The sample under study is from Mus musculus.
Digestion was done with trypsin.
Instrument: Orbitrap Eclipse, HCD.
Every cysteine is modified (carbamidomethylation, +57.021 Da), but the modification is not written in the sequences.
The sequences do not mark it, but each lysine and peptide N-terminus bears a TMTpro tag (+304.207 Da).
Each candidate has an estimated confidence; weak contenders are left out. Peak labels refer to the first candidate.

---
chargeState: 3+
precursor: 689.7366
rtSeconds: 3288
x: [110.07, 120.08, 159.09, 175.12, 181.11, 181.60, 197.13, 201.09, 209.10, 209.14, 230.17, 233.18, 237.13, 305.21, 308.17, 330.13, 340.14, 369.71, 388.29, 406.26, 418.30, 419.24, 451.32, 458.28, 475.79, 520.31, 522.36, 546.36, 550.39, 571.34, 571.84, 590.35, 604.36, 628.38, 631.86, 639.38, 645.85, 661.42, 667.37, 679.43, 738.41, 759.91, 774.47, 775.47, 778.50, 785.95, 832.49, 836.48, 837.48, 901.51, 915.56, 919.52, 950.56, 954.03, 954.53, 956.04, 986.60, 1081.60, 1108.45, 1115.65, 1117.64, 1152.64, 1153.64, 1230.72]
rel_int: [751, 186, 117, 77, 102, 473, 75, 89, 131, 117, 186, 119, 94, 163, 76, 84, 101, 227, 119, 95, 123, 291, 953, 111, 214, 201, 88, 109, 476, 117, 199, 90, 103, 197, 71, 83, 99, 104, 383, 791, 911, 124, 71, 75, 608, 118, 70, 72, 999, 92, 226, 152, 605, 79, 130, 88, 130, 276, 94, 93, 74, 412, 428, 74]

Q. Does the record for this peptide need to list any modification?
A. No, there is none to report.

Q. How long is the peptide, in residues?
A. Residue count: 13.

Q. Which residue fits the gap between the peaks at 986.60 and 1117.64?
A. It works out to 131.04, which fits methionine (M) (residue mass 131.04).

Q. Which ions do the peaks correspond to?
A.
110.07 → imm. H
120.08 → imm. F
181.11 → int(AH-28)
209.10 → int(AH)
209.14 → int(HV-28)
237.13 → int(HV)
305.21 → tag ion
308.17 → int(AHV)
340.14 → int(MAH)
406.26 → b1
451.32 → y1
458.28 → y5^2
520.31 → b2
550.39 → y2
639.38 → a3
661.42 → y3-18
667.37 → b3
679.43 → y3
738.41 → b4
778.50 → y4
837.48 → b5
915.56 → y5
950.56 → b6
986.60 → y6
1081.60 → b7
1117.64 → y7
1152.64 → b8
1153.64 → b8 13C
1230.72 → y8

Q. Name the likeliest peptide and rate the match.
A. TNFAVLMAHVEVK, confident, 99%